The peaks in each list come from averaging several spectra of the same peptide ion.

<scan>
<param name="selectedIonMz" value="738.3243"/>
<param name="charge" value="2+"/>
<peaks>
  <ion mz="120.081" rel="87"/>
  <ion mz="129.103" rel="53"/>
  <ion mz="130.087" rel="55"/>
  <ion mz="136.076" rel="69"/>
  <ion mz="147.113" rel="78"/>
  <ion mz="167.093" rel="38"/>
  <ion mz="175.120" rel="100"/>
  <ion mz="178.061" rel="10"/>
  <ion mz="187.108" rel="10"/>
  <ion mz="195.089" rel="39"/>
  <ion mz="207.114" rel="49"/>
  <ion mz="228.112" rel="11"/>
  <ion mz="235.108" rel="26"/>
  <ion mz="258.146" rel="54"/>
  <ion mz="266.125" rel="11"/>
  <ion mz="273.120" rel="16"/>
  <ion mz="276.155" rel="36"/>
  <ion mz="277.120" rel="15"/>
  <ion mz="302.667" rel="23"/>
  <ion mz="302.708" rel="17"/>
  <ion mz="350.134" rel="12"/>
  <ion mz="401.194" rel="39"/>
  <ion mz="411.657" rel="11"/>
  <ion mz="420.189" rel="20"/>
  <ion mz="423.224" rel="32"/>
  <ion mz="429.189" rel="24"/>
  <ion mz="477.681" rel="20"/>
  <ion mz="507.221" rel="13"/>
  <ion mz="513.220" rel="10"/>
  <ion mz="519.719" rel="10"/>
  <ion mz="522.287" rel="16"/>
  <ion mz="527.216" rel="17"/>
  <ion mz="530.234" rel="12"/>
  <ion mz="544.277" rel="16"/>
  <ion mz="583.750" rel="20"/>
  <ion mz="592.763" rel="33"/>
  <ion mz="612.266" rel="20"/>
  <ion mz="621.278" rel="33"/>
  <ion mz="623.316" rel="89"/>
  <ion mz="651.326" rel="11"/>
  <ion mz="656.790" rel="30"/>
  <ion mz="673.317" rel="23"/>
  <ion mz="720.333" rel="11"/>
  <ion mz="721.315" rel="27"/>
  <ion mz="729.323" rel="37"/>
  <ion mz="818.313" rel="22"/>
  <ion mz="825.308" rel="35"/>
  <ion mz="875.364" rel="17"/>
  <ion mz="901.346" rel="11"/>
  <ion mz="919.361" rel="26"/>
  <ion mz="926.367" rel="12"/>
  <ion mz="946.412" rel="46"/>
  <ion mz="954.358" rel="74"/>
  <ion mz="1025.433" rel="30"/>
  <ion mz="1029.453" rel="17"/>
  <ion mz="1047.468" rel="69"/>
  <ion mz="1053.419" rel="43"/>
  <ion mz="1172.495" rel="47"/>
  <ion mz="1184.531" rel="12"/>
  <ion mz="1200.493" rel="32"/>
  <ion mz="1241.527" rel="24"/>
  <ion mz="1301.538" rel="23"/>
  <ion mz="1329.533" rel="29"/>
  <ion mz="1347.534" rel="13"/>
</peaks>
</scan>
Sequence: YAGHTASDEVFEK and a sodium ion in place of a proton (+21.982 Da), position not fixed by the fragments (prob. 0.99)
Protein's organism: Escherichia coli
Peaks accounted for: 147.113 [y1], 276.155 [y2], 423.224 [y3], 522.287 [y4], 651.326 [y5], 875.364 [y7], 946.412 [y8], 1047.468 [y9], 1184.531 [y10], 592.763 [y10++], 1241.527 [y11], 621.278 [y11++], 656.790 [y12++], 235.108 [b2], 429.189 [b4], 530.234 [b5], 825.308 [b8], 954.358 [b9], 477.681 [b9++], 1053.419 [b10], 527.216 [b10++], 1200.493 [b11], 1329.533 [b12], 129.103 [y1-H2O], 130.087 [y1-NH3], 258.146 [y2-H2O], 1029.453 [y9-H2O], 583.750 [y10-H2O++], 612.266 [y11-H2O++], 207.114 [a2], 401.194 [a4], 926.367 [a9], 1025.433 [a10], 1172.495 [a11], 1301.538 [a12], 729.323 [precursor-H2O++], 167.093 [internal-GH-CO], 195.089 [internal-GH], 266.125 [internal-AGH], 277.120 [internal-FE], 120.081 [imm(F)], 136.076 [imm(Y)]

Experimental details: The sample was sourced from Escherichia coli. Fragmented using HCD.